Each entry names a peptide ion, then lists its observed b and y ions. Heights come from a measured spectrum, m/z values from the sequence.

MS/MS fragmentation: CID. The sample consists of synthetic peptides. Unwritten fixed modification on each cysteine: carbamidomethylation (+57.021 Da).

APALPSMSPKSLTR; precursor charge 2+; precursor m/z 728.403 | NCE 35
240.134 <6> (b3), 276.167 <1> (y2), 353.218 <16> (b4), 389.251 <1> (y3), 450.271 <1> (b5), 460.255 <1> (y8 2+), 476.283 <3> (y4), 490.765 <1> (b10 2+),
503.771 <1> (y9 2+), 534.281 <1> (b11 2+), 537.303 <2> (b6), 552.298 <47> (y10 2+), 604.378 <1> (y5), 608.840 <19> (y11 2+), 641.347 <1> (b13 2+), 644.358 <7> (y12 2+),
668.344 <3> (b7), 701.430 <11> (y6), 755.376 <2> (b8), 788.462 <9> (y7), 852.428 <1> (b9), 919.503 <4> (y8), 980.523 <1> (b10), 1006.535 <5> (y9),
1067.555 <1> (b11), 1103.588 <100> (y10), 1180.639 <1> (b12), 1216.672 <3> (y11), 1281.687 <1> (b13), 1287.709 <3> (y12)

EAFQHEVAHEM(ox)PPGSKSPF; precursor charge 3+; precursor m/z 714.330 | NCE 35
263.139 <68> (y2), 283.153 <1> (y5 2+), 307.140 <1> (b5 2+), 348.155 <2> (b3), 350.171 <24> (y3), 360.190 <2> (y7 2+), 408.716 <22> (y8 2+), 421.196 <2> (b7 2+),
456.714 <1> (b8 2+), 476.214 <3> (b4), 478.266 <2> (y4), 482.234 <3> (y9 2+), 525.244 <7> (b9 2+), 546.755 <7> (y10 2+), 565.298 <2> (y5), 589.765 <18> (b10 2+),
613.273 <9> (b5), 615.285 <29> (y11 2+), 622.320 <14> (y6), 650.803 <10> (y12 2+), 663.283 <62> (b11 2+), 700.337 <13> (y13 2+), 719.372 <4> (y7), 742.315 <7> (b6),
760.335 <2> (b13 2+), 764.859 <22> (y14 2+), 788.846 <3> (b14 2+), 816.425 <66> (y8), 832.362 <16> (b15 2+), 833.388 <59> (y15 2+), 841.384 <13> (b7), 896.410 <100> (b16 2+),
897.417 <48> (y16 2+), 912.421 <42> (b8), 939.926 <65> (b17 2+), 963.460 <7> (y9), 970.952 <8> (y17 2+), 988.452 <1> (b18 2+), 1006.470 <1> (y18 2+), 1049.480 <8> (b9),
1092.503 <3> (y10), 1178.522 <5> (b10), 1300.599 <1> (y12), 1325.558 <17> (b11), 1399.667 <1> (y13), 1422.611 <1> (b12), 1663.717 <1> (b15), 1665.769 <1> (y15)

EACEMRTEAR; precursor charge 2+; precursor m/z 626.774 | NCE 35
175.119 <1> (y1), 201.087 <1> (b2), 246.156 <65> (y2), 316.677 <1> (y5 2+), 361.118 <1> (b3), 375.199 <4> (y3), 382.198 <22> (y6 2+), 389.155 <1> (b6 2+),
439.678 <1> (b7 2+), 446.719 <2> (y7 2+), 476.246 <10> (y4), 490.160 <2> (b4), 504.200 <1> (b8 2+), 526.734 <5> (y8 2+), 539.718 <2> (b9 2+), 562.253 <60> (y9 2+),
621.201 <1> (b5), 763.388 <3> (y6), 777.302 <5> (b6), 878.349 <8> (b7), 892.431 <1> (y7), 1007.392 <100> (b8), 1078.429 <12> (b9)

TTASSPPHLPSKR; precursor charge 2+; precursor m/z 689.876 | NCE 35
203.103 <1> (b2), 274.140 <1> (b3), 303.214 <2> (y2), 361.172 <4> (b4), 369.224 <9> (y6 2+), 390.188 <8> (b8 2+), 390.246 <8> (y3), 417.751 <10> (y7 2+),
446.730 <3> (b9 2+), 448.204 <2> (b5), 466.277 <73> (y8 2+), 487.299 <87> (y4), 495.256 <1> (b10 2+), 509.793 <17> (y9 2+), 545.257 <5> (b6), 553.309 <12> (y10 2+),
588.828 <35> (y11 2+), 600.383 <26> (y5), 639.352 <7> (y12 2+), 642.309 <4> (b7), 737.442 <6> (y6), 779.368 <10> (b8), 834.494 <31> (y7), 892.452 <37> (b9),
931.547 <100> (y8), 989.505 <11> (b10), 1018.579 <10> (y9), 1076.537 <4> (b11), 1105.611 <8> (y10), 1176.648 <6> (y11), 1204.632 <14> (b12), 1277.696 <1> (y12)

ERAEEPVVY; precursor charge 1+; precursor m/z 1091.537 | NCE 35
357.188 <7> (b3), 380.218 <1> (y3), 477.271 <13> (y4), 486.231 <43> (b4), 606.313 <1> (y5), 615.273 <100> (b5), 712.326 <2> (b6), 806.393 <1> (y7),
811.394 <17> (b7), 910.463 <79> (b8), 962.494 <97> (y8)